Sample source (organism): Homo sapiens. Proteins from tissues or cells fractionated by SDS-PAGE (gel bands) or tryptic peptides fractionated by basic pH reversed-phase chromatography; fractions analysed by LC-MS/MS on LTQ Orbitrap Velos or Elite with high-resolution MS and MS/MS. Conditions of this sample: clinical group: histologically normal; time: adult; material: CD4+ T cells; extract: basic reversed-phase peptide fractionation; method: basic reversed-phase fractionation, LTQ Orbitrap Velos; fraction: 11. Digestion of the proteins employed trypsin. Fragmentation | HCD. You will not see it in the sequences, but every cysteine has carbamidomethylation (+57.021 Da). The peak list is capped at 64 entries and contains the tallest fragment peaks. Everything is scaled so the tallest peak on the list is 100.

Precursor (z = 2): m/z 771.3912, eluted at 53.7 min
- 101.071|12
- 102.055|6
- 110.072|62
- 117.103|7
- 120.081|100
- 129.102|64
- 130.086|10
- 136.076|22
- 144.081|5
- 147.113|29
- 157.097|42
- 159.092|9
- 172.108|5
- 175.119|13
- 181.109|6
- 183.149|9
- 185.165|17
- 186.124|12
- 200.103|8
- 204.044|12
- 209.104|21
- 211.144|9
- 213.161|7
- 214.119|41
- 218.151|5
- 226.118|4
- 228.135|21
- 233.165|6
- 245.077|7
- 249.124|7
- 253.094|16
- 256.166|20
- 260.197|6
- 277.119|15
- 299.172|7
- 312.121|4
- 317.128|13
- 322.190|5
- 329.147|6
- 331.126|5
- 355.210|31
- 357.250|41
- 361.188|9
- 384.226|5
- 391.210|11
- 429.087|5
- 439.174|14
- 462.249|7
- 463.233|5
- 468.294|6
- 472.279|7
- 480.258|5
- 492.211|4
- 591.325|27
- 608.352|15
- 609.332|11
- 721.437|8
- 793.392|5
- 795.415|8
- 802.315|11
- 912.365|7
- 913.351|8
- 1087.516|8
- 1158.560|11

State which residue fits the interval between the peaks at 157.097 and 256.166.
It works out to 99.069, which fits valine (V) (residue mass 99.068).

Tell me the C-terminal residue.
Lysine, symbol K.

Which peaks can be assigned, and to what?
{"101.071": "Imm-Q", "102.055": "Imm-E", "110.072": "Imm-H", "129.102": "a1", "130.086": "y1-NH3", "136.076": "Imm-Y", "147.113": "y1", "157.097": "b1", "159.092": "Imm-W", "172.108": "internal-QA-CO", "183.149": "internal-PI-CO", "200.103": "internal-QA", "211.144": "internal-PI", "228.135": "internal-VQ", "253.094": "internal-HD", "256.166": "b2", "260.197": "y2", "299.172": "internal-VQA", "329.147": "internal-QAE", "357.250": "y3", "384.226": "b3", "439.174": "internal-WHD", "463.233": "internal-HDPI", "472.279": "y4", "492.211": "internal-QAEY", "591.325": "y5-H2O", "609.332": "y5", "795.415": "y6", "1087.516": "y8", "1158.560": "y9"}

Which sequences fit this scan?
  [Carbamyl]-LVQAEYWHDPIK (0.99)

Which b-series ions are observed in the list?
b1, b2 and b3.

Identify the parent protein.
Palmitoyl-protein thioesterase 1 (PPT1, P50897), residues 180 to 191.

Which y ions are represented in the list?
y1, y2, y3, y4, y5, y6, y8 and y9.

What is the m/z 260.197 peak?
Peak at m/z 260.197, assigned y2: the last 2 residues (IK), charge 1+.